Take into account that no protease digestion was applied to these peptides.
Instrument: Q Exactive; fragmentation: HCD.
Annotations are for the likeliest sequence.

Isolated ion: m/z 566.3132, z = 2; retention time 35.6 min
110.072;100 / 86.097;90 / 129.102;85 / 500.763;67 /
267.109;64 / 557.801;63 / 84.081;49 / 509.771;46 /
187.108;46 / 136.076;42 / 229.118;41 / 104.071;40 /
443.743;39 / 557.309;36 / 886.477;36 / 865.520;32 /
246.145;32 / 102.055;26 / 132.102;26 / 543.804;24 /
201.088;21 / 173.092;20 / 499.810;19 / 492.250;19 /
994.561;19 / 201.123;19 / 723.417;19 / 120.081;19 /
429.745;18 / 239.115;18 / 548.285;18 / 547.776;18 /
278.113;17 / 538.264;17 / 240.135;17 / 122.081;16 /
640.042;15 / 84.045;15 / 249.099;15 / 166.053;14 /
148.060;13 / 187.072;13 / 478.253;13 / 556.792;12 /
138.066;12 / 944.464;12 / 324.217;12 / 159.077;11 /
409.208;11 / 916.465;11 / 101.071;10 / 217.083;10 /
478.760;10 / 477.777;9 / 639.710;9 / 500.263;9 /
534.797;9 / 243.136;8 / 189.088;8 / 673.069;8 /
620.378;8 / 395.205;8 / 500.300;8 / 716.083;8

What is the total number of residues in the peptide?
Residues: 9.

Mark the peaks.
132.102 y1 +L
246.145 y2 +N
409.208 y3 +Y
865.520 y7
994.561 y8 +E
267.109 b2 +HE
395.205 b3 +K
723.417 b6 +KSI
886.477 b7 +Y
443.743 b7++
500.763 b8++ +N
229.118 y2-NH3
249.099 b2-H2O
492.250 b8-NH3++
239.115 a2
557.309 precursor-H2O++
557.801 precursor-NH3++
201.123 int(SI)
278.113 int(YN)
84.045 imm(E-H2O)
84.081 imm(K-NH3)
86.097 imm(L/I)
102.055 imm(E)
110.072 imm(H)
136.076 imm(Y)

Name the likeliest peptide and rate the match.
HEKKSIYNL
Estimated confidence: very strong, 99%

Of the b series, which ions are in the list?
b2, b3, b6, b7 and b8.